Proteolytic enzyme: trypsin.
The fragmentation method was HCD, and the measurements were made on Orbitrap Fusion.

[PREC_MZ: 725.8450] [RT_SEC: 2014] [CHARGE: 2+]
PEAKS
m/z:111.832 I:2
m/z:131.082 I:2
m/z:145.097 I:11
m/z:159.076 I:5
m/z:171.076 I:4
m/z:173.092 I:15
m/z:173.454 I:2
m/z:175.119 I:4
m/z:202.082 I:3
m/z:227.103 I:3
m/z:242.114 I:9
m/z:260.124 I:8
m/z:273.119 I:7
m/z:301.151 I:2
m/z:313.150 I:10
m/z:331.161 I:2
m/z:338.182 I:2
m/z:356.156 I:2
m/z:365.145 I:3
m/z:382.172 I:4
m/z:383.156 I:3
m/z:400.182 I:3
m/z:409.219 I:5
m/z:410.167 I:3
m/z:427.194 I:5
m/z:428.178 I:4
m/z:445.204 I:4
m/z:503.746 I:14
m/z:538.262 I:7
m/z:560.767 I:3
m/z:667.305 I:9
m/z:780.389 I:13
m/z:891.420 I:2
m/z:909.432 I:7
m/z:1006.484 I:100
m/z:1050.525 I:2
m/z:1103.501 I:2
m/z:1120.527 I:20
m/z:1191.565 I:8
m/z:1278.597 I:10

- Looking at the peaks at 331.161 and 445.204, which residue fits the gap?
  The gap amounts to 114.043; the matching residue is asparagine (N) at residue mass 114.043.

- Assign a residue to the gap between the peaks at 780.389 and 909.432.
  Observed difference: 129.043. Matching residue: glutamate (E). Residue mass: 129.043.

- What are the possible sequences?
  TASANPELEEAYR
Posterior probability: 99%

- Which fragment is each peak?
    175.12 y1
  338.18 y2
  409.22 y3
  538.26 y4
  667.31 y5
  780.39 y6
  909.43 y7
  1006.48 y8
  503.75 y8 2+
  1120.53 y9
  560.77 y9 2+
  1191.57 y10
  1278.60 y11
  173.09 b2
  260.12 b3
  331.16 b4
  445.20 b5
  891.42 y7-H2O
  1103.50 y9-NH3
  242.11 b3-H2O
  313.15 b4-H2O
  427.19 b5-H2O
  428.18 b5-NH3
  145.10 a2
  131.08 internal AS-CO
  159.08 internal AS
  227.10 internal PE
  273.12 internal SAN